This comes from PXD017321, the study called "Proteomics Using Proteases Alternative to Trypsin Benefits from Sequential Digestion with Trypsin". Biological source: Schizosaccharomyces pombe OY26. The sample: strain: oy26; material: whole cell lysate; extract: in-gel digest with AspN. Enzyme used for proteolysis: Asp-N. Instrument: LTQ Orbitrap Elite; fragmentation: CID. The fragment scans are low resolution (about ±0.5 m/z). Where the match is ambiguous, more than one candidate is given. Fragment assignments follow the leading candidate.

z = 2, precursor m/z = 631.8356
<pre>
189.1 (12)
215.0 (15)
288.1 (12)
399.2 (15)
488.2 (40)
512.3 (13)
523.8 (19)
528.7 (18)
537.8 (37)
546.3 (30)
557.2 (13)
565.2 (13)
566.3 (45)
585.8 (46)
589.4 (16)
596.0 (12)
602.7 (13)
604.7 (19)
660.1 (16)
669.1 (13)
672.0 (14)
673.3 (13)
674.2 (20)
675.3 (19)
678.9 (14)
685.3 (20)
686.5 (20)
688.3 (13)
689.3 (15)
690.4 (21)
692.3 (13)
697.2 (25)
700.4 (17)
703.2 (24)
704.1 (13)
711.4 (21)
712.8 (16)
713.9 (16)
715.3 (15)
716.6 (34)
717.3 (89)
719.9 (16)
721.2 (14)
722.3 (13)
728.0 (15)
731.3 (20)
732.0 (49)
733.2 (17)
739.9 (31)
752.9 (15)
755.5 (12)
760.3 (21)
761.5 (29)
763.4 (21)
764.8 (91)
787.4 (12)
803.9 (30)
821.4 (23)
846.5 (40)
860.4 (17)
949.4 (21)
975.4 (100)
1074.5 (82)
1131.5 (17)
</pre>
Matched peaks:
mz,ion
189.1,y2 +GL
288.1,y3 +V
546.3,y5 +EE
674.2,y6 +Q
821.4,y7 +F
949.4,y8 +K
215.0,b2 +DV
589.4,b5 +VKF
717.3,b6 +Q
846.5,b7 +E
975.4,b8 +E
488.2,b8(2+)
1074.5,b9 +V
537.8,b9(2+)
1131.5,b10 +G
566.3,b10(2+)
399.2,y4-18
Interpretation: DVVKFQEEVGL
Estimated confidence: secure
PTMs: none
Precursor mass error: +1.0 ppm
Share of listed intensity explained: 39%
Bond coverage: 9 of 10
Source protein: Probable 5-methyltetrahydropteroyltriglutamate--homocysteine methyltransferase (met26, Q9UT19)
Position in protein: 478-488
Taxon: Schizosaccharomyces pombe
Observed mass: 1261.657 Da
Order not fixed by the main ion series: D1-V2